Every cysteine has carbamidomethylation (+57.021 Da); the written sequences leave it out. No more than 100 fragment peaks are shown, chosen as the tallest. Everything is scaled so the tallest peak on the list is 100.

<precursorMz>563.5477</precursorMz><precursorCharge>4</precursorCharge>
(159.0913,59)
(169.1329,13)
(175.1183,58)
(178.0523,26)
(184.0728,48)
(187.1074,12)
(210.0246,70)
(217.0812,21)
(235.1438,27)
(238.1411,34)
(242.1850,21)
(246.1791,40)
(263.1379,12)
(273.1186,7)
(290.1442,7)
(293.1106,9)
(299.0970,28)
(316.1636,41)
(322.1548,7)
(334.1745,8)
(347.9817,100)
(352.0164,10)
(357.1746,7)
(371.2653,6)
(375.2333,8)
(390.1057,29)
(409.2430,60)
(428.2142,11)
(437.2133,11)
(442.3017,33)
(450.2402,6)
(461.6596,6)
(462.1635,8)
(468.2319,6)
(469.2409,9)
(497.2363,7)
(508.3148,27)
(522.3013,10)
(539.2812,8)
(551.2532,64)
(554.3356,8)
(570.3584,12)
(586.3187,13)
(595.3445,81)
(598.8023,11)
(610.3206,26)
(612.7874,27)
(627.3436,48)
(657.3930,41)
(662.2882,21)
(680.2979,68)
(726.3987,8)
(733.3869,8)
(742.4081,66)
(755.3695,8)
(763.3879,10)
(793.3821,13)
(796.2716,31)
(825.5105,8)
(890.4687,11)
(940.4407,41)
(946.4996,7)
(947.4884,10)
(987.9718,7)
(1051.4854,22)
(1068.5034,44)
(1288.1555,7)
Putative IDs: {"AKIENAVSELKQFIENFDR": "50%", "AKLENAVSELKQFIENFDR": "50%"}
Mass alone cannot separate the I and L versions.
Neutral mass: 2250.162 Da
Ions assigned under the best match: y5+ (680.2979), y4+ (551.2532), y1+ (175.1183), b6+ (627.3436), y8+ (1068.5034), y7+ (940.4407), b6-NH3+ (610.3206), y8-NH3+ (1051.4854), y5-H2O+ (662.2882), y6+ (793.3821), y3+ (437.2133), y9++ (598.8023), internal-IENA (428.2142), y12++ (763.3879), b5-NH3+ (539.2812), y2+ (290.1442), y2-NH3+ (273.1186), internal-IEN (357.1746)

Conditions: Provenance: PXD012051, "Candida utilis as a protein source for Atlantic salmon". Species of origin: Salmo salar. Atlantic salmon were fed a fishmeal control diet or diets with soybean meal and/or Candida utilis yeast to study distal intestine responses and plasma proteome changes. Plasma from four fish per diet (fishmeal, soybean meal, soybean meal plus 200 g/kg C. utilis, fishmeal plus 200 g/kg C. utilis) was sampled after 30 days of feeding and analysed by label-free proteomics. Experimental condition: material: blood plasma. Cleaved with trypsin. Analysis was carried out on Q Exactive.